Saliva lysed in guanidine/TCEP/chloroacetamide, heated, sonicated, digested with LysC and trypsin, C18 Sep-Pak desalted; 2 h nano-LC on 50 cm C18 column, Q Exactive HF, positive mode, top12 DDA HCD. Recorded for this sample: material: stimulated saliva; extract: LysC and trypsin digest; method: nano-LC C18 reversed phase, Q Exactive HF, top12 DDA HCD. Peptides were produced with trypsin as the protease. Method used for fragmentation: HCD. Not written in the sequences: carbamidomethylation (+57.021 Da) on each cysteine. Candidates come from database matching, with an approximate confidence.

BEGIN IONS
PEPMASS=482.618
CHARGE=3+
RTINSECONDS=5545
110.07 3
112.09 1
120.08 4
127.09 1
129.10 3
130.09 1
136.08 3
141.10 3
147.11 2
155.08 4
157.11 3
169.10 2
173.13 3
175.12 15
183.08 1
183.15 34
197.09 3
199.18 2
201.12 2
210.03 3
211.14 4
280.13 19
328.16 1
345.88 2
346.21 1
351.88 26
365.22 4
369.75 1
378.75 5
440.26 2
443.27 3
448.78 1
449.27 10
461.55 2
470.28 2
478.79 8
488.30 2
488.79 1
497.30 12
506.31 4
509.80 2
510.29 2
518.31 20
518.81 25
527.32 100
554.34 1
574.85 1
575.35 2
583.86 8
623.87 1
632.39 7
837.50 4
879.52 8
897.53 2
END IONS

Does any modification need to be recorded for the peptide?
Yes. To report: cyclisation to pyroglutamate on the N-terminus.

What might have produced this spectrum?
{"(pyro)-QAPIPAELRGVRR": "very strong"}

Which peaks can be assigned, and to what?
175.12  y(1)
378.75  y(6)^2+
443.27  y(7)^2+
478.79  y(8)^2+
527.32  y(9)^2+
583.86  y(10)^2+
632.39  y(11)^2+
183.08  b(2)
280.13  b(3)
157.11  y(1)-H2O
470.28  y(4)-NH3
518.31  y(9)-H2O^2+
518.81  y(9)-NH3^2+
574.85  y(10)-H2O^2+
575.35  y(10)-NH3^2+
623.87  y(11)-NH3^2+
155.08  a(2)
141.10  int(AP-CO)
169.10  int(AP)
183.15  int(PI-CO)
211.14  int(PI)
112.09  immonium R-NH3

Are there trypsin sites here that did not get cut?
Uncut after R9 and R12; total 2.

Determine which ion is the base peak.
Ion y(9)^2+ is the peak at m/z 527.32: the last 9 residues (PAELRGVRR), charge 2+.

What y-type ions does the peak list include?
y1, y6, y7, y8, y9, y10 and y11.